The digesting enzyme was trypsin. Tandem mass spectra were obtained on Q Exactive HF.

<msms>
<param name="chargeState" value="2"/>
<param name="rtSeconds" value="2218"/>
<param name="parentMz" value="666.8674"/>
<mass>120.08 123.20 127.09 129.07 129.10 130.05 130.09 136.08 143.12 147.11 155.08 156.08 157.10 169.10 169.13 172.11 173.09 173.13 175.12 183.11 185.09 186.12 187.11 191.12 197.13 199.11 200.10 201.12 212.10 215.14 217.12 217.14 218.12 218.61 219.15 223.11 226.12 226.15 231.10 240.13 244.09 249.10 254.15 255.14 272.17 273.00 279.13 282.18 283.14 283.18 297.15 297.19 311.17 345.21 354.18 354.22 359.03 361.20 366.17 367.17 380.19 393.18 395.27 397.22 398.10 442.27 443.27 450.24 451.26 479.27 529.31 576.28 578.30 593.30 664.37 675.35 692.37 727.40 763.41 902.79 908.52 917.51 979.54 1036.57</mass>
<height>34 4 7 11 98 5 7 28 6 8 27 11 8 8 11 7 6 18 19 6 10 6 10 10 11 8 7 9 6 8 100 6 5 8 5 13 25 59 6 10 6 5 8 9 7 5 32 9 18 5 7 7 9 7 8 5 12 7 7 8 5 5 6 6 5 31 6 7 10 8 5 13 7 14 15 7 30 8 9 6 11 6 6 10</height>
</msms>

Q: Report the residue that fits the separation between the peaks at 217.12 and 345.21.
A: Observed 128.09, residue mass 128.09, matched to lysine (K).

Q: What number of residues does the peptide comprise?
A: Number of residues: 15.

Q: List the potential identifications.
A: AGAPGAGPVNVPKPT
Posterior probability: 99%

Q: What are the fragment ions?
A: y2 at 217.12; y3 at 345.21; y4 at 442.27; y9 at 908.52; y11 at 1036.57; b2 at 129.07; b3 at 200.10; b4 at 297.15; b5 at 354.18; y2-H2O at 199.11; a3 at 172.11

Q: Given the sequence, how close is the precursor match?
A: Calculated m/z: 666.8672; error: +0.4 ppm.